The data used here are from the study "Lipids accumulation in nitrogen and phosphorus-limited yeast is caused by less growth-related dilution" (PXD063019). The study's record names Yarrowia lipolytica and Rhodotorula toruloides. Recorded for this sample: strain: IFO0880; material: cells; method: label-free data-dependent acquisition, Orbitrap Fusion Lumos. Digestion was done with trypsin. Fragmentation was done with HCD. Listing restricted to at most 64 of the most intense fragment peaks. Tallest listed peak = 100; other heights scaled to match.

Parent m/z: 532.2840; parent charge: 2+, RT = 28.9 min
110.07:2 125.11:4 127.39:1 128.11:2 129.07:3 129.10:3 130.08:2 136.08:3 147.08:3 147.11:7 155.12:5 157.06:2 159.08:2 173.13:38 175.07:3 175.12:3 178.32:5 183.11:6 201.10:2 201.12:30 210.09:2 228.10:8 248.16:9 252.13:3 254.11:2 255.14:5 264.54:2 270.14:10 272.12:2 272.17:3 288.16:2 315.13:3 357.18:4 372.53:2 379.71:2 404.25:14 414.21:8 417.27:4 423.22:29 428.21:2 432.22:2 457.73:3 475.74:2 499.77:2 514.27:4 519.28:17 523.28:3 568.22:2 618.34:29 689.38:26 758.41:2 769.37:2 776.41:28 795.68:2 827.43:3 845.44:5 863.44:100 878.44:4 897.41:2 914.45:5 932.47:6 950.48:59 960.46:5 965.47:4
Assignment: LSSSAVDGVTK
Match confidence: 99%
Other possibilities: none
PTMs: none | Calculated monoisotopic mass: 1062.5557 Da | Precursor error: -2.1 ppm | Intensity explained: 80% | Residues the ladder does not order: G8-V9
Matched peaks:
147.11 y1
248.16 y2
404.25 y4
519.28 y5
618.34 y6
689.38 y7
776.41 y8
863.44 y9
432.22 y9^2+
950.48 y10
475.74 y10^2+
201.12 b2
288.16 b3
129.10 y1-18
130.08 y1-17
758.41 y8-18
845.44 y9-18
423.22 y9-18^2+
932.47 y10-18
183.11 b2-18
270.14 b3-18
357.18 b4-18
428.21 b5-18
173.13 a2
523.28 prec-18^2+
147.08 internal SS-28
157.06 internal SS-18
159.08 internal SA
175.07 internal SS
272.12 internal VDG